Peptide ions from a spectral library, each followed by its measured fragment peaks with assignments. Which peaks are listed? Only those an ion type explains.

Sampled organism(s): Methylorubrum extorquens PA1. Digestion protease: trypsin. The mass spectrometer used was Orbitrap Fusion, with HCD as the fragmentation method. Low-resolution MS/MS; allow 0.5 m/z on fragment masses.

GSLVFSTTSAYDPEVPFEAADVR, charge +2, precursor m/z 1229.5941
Mz 175.26 Int 0.170 (y1)
Mz 240.13 Int 0.238 (b3-H2O)
Mz 258.13 Int 0.095 (b3)
Mz 274.08 Int 0.342 (y2)
Mz 339.14 Int 0.120 (b4-H2O)
Mz 357.22 Int 0.109 (b4)
Mz 371.16 Int 0.101 (y3-H2O)
Mz 531.34 Int 0.297 (y5)
Mz 692.19 Int 0.103 (b7)
Mz 904.53 Int 1.000 (y8)
Mz 905.41 Int 0.658 (y8 isotope)
Mz 1003.61 Int 0.103 (y9)
Mz 1344.78 Int 0.177 (y12)
Mz 1507.72 Int 0.109 (y13)
Probability: 99%

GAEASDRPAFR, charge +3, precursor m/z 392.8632
Mz 120.18 Int 0.066 (F immonium)
Mz 129.06 Int 0.407 (b2)
Mz 158.09 Int 0.114 (y1-NH3)
Mz 175.15 Int 0.284 (y1)
Mz 305.20 Int 0.048 (y2-NH3)
Mz 323.84 Int 0.774 (y5++)
Mz 381.25 Int 0.120 (y6++)
Mz 416.16 Int 0.150 (b5)
Mz 424.86 Int 0.495 (y7++)
Mz 451.45 Int 0.215 (y8-H2O++)
Mz 460.41 Int 1.000 (y8++)
Mz 490.30 Int 0.375 (y4)
Mz 491.23 Int 0.166 (y4 isotope)
Mz 515.99 Int 0.562 (y9-H2O++)
Mz 524.70 Int 0.583 (y9++)
Mz 744.44 Int 0.085 (y6-NH3)
Probability: 99%

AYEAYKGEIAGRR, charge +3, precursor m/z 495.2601
Mz 136.01 Int 0.506 (Y immonium)
Mz 175.11 Int 0.175 (y1)
Mz 207.14 Int 0.655 (a2)
Mz 235.17 Int 0.183 (b2)
Mz 286.77 Int 0.114 (y5++)
Mz 364.14 Int 0.048 (b3)
Mz 411.33 Int 0.232 (y11-H2O+++)
Mz 443.79 Int 0.188 (y8++)
Mz 471.80 Int 0.351 (y12+++)
Mz 525.47 Int 0.324 (y9++)
Mz 561.13 Int 1.000 (y10++)
Mz 572.37 Int 0.065 (y5)
Mz 616.58 Int 0.330 (y11-H2O++)
Mz 625.35 Int 0.746 (y11++)
Mz 707.16 Int 0.233 (y12++)
Probability: 99%